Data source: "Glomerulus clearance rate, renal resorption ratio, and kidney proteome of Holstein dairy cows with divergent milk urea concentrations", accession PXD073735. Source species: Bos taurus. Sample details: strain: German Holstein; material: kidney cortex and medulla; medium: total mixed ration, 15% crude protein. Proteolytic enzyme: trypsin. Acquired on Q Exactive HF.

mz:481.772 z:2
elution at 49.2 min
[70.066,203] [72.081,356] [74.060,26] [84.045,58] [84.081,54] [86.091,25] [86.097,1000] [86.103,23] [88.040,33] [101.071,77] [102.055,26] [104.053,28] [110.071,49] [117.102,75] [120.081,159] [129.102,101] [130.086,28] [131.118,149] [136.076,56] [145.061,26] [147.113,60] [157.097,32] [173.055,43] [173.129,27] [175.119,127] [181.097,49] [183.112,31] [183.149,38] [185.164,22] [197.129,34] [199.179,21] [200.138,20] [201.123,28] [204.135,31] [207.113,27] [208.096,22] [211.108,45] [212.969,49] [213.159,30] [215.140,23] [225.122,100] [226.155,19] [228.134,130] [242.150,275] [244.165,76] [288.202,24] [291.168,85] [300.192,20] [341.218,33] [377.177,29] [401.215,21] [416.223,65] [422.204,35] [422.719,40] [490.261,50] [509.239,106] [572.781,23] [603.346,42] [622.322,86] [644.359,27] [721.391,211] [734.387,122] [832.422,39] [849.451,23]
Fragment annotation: y1 at 147.113; y2 at 204.135; y3 at 291.168; y4 at 422.204; y5 at 509.239; y6 at 622.322; y7 at 721.391; y8 at 849.451; b2 at 242.150; b3 at 341.218; y1-18 at 129.102; y1-17 at 130.086; y8-17 at 832.422; y8-18^2 at 416.223; b2-17 at 225.122; internal SG at 145.061; internal LS-28 at 173.129; internal LS-18 at 183.112; internal VL-28 at 185.164; internal QV-28 at 200.138; internal LS at 201.123; internal VL at 213.159; internal QV at 228.134; internal VLS at 300.192; Imm-V at 72.081; Imm-Q-17 at 84.045; Imm-K-17 at 84.081; Imm-L/I at 86.097; Imm-Q at 101.071; Imm-M at 104.053
Match: IQVLSMSGK 0.99
Modifications: none; Monoisotopic mass: 961.5267 Da; Cleavages seen: 8 of 8; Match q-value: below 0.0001; Protein match: Mitochondrial ornithine transporter 1 (SLC25A15, Q2KHW4); Location: 237-245